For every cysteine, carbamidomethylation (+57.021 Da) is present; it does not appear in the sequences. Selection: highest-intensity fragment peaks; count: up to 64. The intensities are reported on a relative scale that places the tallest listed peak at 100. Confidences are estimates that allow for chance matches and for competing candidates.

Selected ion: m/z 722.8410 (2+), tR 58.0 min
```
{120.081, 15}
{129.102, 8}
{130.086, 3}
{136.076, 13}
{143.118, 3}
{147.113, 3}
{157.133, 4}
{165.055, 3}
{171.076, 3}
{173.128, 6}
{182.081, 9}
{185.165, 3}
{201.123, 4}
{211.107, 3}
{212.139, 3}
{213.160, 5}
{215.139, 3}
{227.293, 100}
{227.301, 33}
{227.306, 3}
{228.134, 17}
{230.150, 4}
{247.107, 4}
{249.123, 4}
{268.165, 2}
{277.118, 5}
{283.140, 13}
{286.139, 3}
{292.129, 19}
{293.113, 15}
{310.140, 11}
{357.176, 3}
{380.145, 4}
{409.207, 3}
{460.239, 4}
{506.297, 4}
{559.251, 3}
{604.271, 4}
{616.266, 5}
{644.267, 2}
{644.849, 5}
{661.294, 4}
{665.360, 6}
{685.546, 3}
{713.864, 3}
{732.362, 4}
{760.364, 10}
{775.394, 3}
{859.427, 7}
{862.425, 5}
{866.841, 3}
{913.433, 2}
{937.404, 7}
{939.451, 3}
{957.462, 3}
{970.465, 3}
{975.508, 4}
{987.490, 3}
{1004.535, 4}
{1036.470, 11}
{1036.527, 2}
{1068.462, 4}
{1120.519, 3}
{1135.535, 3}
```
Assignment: FEPGQSYAGVVQY
Est. probability: 0.99
Mods: none; Molecular formula: C67H93N15O21; Calculated mass: 1443.6670 Da; Precursor error: +0.3 ppm; Explained intensity: 33%; Backbone bonds with an ion: 6 of 12; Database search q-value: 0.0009; Termini: one end was not made by the enzyme; Order taken from the database: F1-E2, P3-Q5, S6-G9
Matched peaks: [(120.081, "imm(F)"), (136.076, "imm(Y)"), (182.081, "y1+"), (228.134, "internal-AGV"), (249.123, "a2+"), (277.118, "b2+"), (283.140, "internal-PGQ"), (292.129, "y2-H2O+"), (293.113, "y2-NH3+"), (310.140, "y2+"), (409.207, "y3+"), (559.251, "b5+"), (604.271, "internal-PGQSYA"), (937.404, "b9+"), (1036.470, "b10+"), (1135.535, "b11+")]

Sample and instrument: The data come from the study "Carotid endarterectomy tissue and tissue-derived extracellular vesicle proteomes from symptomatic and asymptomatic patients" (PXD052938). Material from Homo sapiens was analysed. Enzymatic digestion was performed using trypsin. Measured on Orbitrap Exploris 480 (HCD).